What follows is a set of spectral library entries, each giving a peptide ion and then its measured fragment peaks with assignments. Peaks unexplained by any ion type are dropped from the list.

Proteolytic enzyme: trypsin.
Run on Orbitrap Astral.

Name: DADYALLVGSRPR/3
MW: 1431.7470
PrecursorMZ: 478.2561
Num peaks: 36
112.087 7 Imm-R-17
136.075 21 Imm-Y
157.133 4 internal AL-28
159.076 82 a2
175.119 24 y1
185.128 5 internal AL
187.071 31 b2
199.180 5 internal LL-28
207.113 5 internal YA-28
227.175 4 internal LL
235.108 7 internal YA
251.102 10 internal DY-28
272.171 6 y2
279.097 13 internal DY
286.666 7 y5^2
298.212 5 internal ALL
302.098 24 b3
336.201 13 y6^2
348.191 7 internal YAL
350.134 18 internal ADY
392.743 19 y7^2
449.284 36 y8^2
463.219 6 internal DYAL
484.803 81 y9^2
555.299 11 y5-17
566.334 74 y10^2
572.326 18 y5
614.842 6 y11-18^2
623.848 100 y11^2
654.368 15 y6-17
659.369 5 y12^2
671.393 11 y6
767.451 7 y7-17
784.478 6 y7
880.534 5 y8-17
897.563 4 y8
Estimated confidence: very high, 99%

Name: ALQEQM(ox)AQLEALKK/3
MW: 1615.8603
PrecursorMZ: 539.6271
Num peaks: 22
129.102 46 y1-18
130.086 9 y1-17
147.113 18 y1
157.133 100 a2
185.128 29 b2
258.108 15 internal QE
275.207 13 y2
459.328 12 y4
524.296 13 y9^2
588.370 17 y5
643.840 13 y11-18^2
644.343 14 y11-18^2 13C
652.846 11 y11^2
653.351 17 y11^2 13C
684.877 11 y12-64^2
701.454 12 y6
707.870 19 y12-18^2
708.362 40 y12-17^2
716.875 12 y12^2
829.514 11 y7
900.549 11 y8
1047.586 10 y9
Estimated confidence: very high, 99%

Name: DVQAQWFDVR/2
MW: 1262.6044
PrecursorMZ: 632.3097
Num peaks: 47
112.087 1 Imm-R-17
120.081 5 Imm-F
158.092 2 y1-17
159.091 7 Imm-W
172.108 6 internal QA-28
175.119 22 y1
187.108 100 a2
197.092 1 b2-18
200.103 13 internal QA
215.102 45 b2
228.134 4 internal VQ
257.161 2 y2-17
274.187 92 y2
299.171 1 internal VQA
306.160 2 internal WF-28
315.146 5 internal QW
325.150 3 b3-18
326.137 2 b3-17
328.161 11 internal QAQ
334.153 1 internal WF
343.161 34 b3
361.683 1 y5^2
371.204 1 y3-18
372.188 1 y3-17
386.181 3 internal AQW
389.214 24 y3
397.171 1 b4-17
414.198 18 b4
416.708 3 y6-18^2
425.712 1 y6^2
449.181 4 internal WFD
516.256 22 y8-18^2
519.256 2 y4-17
536.282 26 y4
542.257 2 b5
704.346 1 y5-18
705.337 3 y5-17
722.361 53 y5
728.336 2 b6
832.410 5 y6-18
833.392 9 y6-17
850.420 44 y6
904.430 3 y7-17
921.457 74 y7
1031.505 2 y8-18
1032.489 16 y8-17
1049.516 28 y8
Estimated confidence: very high, 99%